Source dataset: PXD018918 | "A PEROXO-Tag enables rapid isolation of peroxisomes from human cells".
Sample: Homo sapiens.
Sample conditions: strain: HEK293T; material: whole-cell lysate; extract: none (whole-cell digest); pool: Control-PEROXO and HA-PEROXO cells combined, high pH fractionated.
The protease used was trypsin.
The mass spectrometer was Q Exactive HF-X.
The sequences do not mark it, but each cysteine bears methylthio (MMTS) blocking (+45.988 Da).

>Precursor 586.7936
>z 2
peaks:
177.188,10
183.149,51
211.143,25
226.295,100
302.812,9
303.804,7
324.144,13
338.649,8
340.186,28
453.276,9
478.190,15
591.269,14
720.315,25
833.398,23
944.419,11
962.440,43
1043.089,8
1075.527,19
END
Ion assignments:
183.149,a2+
211.143,b2+
340.186,b3+
453.276,b4+
478.190,y4+
591.269,y5+
720.315,y6+
833.398,y7+
944.419,y8-H2O+
962.440,y8+
1075.527,y9+
Candidate peptides:
#1 PLELELCPGR (prob. 99%)
Modifications: only the fixed ones; Formula: C50H85N13O15S2; Intensity explained: 63%; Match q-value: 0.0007; Taxon: Homo sapiens; Order taken from the database: C7-R10